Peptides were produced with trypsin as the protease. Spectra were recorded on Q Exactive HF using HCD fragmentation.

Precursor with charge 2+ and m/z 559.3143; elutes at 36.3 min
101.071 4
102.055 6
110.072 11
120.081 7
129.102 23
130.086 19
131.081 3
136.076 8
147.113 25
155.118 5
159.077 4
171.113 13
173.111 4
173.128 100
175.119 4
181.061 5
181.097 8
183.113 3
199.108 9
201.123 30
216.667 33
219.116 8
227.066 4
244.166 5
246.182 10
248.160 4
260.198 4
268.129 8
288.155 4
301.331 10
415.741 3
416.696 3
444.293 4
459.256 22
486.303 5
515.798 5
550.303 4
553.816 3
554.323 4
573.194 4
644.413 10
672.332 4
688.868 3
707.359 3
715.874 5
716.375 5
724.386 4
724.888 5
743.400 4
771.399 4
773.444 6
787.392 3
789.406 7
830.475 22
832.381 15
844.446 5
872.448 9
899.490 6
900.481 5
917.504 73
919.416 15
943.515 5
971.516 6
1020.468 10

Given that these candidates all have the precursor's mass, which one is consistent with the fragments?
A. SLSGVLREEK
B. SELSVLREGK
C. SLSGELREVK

Answer: C
Compare the matched b and y ions: 10 for A, 3 for B and 14 for C.

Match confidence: 99%
Labelled peaks:
- 147.113: y_1
- 246.182: y_2
- 644.413: y_5
- 773.444: y_6
- 830.475: y_7
- 415.741: y_7^2
- 917.504: y_8
- 459.256: y_8^2
- 515.798: y_9^2
- 201.123: b_2
- 288.155: b_3
- 743.400: b_7
- 872.448: b_8
- 971.516: b_9
- 129.102: y_1-18
- 130.086: y_1-17
- 899.490: y_8-18
- 900.481: y_8-17
- 183.113: b_2-18
- 173.128: a_2
- 844.446: a_8
- 943.515: a_9
- 550.303: parent-18^2
- 102.055: E immonium